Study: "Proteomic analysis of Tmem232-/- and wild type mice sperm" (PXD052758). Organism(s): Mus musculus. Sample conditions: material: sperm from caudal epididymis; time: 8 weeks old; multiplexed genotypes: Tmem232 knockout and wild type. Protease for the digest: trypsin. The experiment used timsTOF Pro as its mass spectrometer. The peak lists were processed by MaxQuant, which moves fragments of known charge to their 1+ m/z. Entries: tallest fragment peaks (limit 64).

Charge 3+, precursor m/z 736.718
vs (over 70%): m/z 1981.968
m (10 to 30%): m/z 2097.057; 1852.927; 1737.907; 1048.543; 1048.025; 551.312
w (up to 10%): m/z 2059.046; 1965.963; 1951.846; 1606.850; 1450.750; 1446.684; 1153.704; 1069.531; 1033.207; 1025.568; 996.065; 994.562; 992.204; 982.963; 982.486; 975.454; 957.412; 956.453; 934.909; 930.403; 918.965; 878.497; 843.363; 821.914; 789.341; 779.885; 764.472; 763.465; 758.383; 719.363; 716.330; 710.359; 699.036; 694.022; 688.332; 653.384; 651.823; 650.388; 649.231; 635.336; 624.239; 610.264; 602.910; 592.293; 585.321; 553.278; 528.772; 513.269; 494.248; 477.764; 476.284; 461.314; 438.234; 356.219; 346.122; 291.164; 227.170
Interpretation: ILEDMRPVDNFDLVLFGSK
Reliability: 0.99
Mods: none | Formula: C100H158N24O30S | Monoisotopic mass: 2207.1296 Da | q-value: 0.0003 | Protein's organism: Mus musculus
Fragment annotation: 1981.968 y17 | 1737.907 y15 | 1852.927 y16 | 551.312 y5 | 1048.025 y18²⁺ | 878.497 y8 | 650.388 y6 | 1606.850 y14 | 1450.750 y13 | 758.383 b6 | 779.885 b13²⁺ | 356.219 b3 | 438.234 y4 | 1069.531 b9 | 291.164 y3 | 763.465 y7 | 982.486 y17-H2O²⁺ | 477.764 b8²⁺ | 982.963 y17-NH3²⁺ | 592.293 b10²⁺ | 1025.568 y9